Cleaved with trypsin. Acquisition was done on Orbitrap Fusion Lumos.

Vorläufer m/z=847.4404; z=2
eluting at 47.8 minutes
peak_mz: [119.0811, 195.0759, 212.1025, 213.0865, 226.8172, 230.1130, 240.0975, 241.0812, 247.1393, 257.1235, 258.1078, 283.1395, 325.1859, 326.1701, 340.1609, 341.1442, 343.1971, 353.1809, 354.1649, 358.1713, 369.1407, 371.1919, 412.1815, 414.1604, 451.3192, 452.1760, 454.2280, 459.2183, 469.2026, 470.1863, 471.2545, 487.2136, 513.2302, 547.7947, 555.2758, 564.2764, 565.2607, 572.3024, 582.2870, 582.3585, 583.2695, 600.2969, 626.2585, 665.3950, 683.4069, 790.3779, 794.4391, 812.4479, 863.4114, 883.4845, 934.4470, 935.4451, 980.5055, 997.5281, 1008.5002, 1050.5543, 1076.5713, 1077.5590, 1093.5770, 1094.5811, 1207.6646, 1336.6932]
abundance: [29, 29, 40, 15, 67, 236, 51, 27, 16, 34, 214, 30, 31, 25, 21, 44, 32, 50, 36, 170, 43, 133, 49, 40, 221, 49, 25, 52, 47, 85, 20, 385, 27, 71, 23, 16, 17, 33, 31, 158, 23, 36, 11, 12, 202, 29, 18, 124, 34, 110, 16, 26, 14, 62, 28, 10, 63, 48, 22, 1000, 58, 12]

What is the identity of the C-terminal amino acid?
K, that is, lysine.

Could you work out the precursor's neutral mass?
Taking the proton mass 1.00728 off the m/z and then multiplying by 2 gives 1692.866 Da.

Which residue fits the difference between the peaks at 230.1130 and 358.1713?
The separation is 128.0583, consistent with glutamine (Q) at residue mass 128.0586.

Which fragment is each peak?
212.1025  b2-H2O
213.0865  b2-NH3
230.1130  b2
240.0975  int. QE-H2O
257.1235  int. QQ
258.1078  int. QE
283.1395  int. PNA
325.1859  int. IPN
340.1609  b3-H2O
341.1442  b3-NH3
353.1809  int. QEI-H2O
358.1713  b3
371.1919  int. QEI
412.1815  int. PNAE
451.3192  y1
454.2280  int. EIPN
459.2183  a4
469.2026  b4-H2O
470.1863  b4-NH3
487.2136  b4
513.2302  int. PNAET
547.7947  y7(2+)
572.3024  a5
582.2870  b5-H2O
582.3585  y2
583.2695  b5-NH3
600.2969  b5
665.3950  y3-H2O
683.4069  y3
794.4391  y4-H2O
812.4479  y4
883.4845  y5
980.5055  y6-NH3
997.5281  y6
1076.5713  y7-H2O
1077.5590  y7-NH3
1094.5811  y7
1207.6646  y8

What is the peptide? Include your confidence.
TQQEIPNAETMK[TMTpro] - 0.99

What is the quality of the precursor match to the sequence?
Since the calculated m/z is 847.4411, the error works out to -0.9 ppm.